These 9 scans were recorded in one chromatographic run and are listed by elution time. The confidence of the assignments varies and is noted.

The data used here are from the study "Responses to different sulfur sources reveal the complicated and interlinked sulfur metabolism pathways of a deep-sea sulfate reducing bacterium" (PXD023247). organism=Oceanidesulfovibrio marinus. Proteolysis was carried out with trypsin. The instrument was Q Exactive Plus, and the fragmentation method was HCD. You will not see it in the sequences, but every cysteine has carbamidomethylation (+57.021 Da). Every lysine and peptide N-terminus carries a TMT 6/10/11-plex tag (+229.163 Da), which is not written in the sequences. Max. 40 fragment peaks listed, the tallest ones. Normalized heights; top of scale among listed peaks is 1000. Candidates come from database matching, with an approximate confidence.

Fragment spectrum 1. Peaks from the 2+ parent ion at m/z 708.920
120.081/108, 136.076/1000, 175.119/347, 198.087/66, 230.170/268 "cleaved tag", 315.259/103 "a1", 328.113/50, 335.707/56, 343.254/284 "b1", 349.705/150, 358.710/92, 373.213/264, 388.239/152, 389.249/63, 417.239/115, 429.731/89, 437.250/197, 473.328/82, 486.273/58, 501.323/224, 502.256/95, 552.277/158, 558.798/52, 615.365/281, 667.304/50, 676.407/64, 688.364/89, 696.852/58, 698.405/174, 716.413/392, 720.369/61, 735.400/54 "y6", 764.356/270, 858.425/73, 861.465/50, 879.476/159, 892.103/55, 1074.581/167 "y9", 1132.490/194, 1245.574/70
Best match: LPEIGGGMGK (0.60) or other (0.40)

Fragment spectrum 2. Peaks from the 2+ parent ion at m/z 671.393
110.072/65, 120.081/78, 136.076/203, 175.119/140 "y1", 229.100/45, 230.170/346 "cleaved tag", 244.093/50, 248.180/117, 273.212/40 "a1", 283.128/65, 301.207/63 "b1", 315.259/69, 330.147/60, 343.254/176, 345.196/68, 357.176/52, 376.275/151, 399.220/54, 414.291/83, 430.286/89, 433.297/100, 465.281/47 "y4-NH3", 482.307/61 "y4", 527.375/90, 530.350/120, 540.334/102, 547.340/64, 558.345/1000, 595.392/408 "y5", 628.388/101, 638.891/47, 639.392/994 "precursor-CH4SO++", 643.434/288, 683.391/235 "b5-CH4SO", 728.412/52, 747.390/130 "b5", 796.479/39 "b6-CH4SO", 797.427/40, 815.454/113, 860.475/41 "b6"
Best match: AM(+15.99)AIDLPPLR (0.90)
Theoretical neutral mass: 1340.7689 Da | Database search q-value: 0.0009

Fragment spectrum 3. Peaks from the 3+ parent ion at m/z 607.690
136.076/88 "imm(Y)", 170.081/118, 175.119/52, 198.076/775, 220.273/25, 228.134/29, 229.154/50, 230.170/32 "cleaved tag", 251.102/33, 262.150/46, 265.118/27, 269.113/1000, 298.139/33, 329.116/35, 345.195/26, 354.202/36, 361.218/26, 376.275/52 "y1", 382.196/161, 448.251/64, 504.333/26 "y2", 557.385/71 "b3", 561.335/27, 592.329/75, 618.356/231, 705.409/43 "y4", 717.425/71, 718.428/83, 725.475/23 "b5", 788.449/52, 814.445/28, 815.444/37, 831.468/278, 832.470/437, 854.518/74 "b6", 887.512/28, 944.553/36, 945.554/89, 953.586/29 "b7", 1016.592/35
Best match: LTIPAEVYSNQK (0.90)
Theoretical neutral mass: 1820.0449 Da | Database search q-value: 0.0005

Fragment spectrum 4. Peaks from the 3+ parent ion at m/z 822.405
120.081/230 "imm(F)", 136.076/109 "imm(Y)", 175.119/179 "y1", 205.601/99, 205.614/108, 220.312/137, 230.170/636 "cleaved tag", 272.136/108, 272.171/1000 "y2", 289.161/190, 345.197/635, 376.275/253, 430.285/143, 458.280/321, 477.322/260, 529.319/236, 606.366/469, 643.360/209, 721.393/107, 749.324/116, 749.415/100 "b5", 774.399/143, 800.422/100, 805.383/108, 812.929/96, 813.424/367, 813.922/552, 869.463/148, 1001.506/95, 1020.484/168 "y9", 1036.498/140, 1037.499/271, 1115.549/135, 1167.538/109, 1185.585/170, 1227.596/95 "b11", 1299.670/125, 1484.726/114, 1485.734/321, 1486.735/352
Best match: LAMFGYSGGGGFAPQAAEHDPR (0.60) or other (0.40)
Likely interfering peptide: DIANMFDETK [z=2] - y1 376.275, b2 458.280, y2 477.322, b3 529.319, y3 606.366, b4 643.360, y4 721.393, b5 774.399, b7 1036.498

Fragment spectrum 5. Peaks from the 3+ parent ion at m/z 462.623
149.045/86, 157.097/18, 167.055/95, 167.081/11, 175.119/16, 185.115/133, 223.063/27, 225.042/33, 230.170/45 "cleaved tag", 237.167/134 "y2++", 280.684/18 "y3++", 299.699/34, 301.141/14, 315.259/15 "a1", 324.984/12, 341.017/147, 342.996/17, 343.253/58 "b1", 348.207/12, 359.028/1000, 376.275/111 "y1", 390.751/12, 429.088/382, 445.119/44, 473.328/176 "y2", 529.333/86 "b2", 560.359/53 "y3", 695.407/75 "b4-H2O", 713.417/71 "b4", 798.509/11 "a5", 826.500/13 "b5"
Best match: IWPSISPK (0.99)
Theoretical neutral mass: 1384.8484 Da | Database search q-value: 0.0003

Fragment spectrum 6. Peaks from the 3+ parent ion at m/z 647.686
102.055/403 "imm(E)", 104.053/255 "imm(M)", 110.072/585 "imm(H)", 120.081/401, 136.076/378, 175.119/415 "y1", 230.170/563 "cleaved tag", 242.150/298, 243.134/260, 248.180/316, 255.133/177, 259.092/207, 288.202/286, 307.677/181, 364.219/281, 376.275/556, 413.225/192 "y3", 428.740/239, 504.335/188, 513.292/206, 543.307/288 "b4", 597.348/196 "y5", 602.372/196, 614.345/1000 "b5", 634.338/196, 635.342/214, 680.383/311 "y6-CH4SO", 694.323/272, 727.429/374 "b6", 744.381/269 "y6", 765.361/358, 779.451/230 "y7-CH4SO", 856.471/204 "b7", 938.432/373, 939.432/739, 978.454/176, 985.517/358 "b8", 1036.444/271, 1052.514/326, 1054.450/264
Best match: AGNAALEELVM(+15.99)ALHTR (0.99)
Theoretical neutral mass: 1940.0352 Da | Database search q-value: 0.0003

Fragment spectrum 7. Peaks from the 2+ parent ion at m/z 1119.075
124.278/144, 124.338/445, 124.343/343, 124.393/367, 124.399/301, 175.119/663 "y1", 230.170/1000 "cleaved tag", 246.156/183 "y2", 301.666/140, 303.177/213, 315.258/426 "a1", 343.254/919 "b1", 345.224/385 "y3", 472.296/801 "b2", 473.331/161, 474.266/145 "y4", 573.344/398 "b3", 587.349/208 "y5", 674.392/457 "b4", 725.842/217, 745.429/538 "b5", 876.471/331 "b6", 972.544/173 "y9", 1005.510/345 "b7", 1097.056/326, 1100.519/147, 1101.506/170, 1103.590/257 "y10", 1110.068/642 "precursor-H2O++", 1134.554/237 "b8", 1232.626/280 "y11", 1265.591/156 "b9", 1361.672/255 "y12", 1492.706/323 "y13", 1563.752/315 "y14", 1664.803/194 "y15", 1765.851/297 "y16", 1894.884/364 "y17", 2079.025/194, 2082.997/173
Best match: IETTAMEEMNATVLEVAR (0.99)
Theoretical neutral mass: 2236.1282 Da | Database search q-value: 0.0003

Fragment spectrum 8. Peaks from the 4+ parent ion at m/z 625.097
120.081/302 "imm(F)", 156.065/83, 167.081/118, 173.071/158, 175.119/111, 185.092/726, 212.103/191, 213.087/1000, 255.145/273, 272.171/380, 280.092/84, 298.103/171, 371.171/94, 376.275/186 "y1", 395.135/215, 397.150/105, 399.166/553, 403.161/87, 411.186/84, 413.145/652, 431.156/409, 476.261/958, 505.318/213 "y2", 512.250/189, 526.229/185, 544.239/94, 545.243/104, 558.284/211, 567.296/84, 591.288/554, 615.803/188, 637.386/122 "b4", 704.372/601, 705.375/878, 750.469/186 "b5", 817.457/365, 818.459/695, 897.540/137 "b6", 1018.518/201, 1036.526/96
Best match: NPPVIFIPNLDGEEDLEK (0.90)
Theoretical neutral mass: 2496.3518 Da | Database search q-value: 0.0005

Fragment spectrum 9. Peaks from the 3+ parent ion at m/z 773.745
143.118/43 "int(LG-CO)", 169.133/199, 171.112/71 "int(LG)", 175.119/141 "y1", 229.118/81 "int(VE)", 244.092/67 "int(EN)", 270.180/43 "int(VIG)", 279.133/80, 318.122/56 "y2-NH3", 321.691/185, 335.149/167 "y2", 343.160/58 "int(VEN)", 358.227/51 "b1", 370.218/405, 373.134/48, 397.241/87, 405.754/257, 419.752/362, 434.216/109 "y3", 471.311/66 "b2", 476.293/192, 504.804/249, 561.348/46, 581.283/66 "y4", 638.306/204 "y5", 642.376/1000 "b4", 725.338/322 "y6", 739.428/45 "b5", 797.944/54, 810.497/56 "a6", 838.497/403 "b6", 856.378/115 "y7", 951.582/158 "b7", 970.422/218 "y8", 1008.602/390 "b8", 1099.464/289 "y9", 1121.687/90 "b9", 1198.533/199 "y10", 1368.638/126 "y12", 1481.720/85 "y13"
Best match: QLGNPVIGIVENMSGFVCR (0.99)
Theoretical neutral mass: 2318.2078 Da | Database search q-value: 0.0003